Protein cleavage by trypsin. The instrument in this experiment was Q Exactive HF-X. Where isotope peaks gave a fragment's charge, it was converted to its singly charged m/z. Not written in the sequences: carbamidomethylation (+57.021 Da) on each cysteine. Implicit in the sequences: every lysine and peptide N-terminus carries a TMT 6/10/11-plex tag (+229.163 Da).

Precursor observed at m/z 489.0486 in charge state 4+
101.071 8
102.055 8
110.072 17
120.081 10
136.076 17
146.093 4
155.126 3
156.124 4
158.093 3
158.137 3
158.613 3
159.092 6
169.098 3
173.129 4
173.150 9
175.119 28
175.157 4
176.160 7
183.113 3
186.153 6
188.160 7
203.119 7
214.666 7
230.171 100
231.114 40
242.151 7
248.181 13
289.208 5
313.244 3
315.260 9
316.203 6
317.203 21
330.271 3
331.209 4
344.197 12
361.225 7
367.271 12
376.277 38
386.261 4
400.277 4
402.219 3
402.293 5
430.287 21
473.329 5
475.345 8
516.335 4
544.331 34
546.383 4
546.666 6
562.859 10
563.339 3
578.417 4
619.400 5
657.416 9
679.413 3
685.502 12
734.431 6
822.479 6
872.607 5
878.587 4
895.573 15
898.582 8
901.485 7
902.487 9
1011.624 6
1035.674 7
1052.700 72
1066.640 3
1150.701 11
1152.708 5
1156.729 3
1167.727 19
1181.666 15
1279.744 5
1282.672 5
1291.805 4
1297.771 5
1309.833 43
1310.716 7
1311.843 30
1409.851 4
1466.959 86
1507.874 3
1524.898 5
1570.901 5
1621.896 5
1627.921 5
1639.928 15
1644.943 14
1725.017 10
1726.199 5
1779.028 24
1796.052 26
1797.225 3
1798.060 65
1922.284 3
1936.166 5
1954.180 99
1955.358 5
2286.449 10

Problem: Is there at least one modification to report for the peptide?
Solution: No, there is none to report.

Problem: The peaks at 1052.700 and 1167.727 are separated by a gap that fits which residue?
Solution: The distance between the peaks is 115.027, which fits the residue mass of aspartate (D), 115.027.

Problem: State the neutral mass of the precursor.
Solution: 1952.165 Da, where the mass equals 4 times (m/z − 1.00728).

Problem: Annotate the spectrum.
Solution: y1 +R 175.119, y4 +YKK 1052.700, y5 +D 1167.727, y7 +LE 1409.851, b1 +S 317.203, b2 +L 430.287, b3 +N 544.331, b4 +L 657.416, b6 +ED 901.485, y1-NH3 158.093, y3-NH3 872.607, y4-NH3 1035.674, y5-NH3 1150.701, y6-NH3 1279.744, a1 289.208, a2 402.293, a3 516.335, int(YKK) 878.587, imm(E) 102.055, imm(Y) 136.076, intact tag 230.171

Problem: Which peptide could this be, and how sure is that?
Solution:
1. SLNLEDYKKR: 99%

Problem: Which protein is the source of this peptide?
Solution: RNA polymerase-associated protein RTF1 homolog (RTF1, Q92541), residues 697 to 706.

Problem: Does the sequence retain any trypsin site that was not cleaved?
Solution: Missed cleavages: 2; C-terminal to K8 and K9.

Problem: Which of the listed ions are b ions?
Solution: b1, b2, b3, b4 and b6.

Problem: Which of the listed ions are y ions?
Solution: y1, y4, y5 and y7.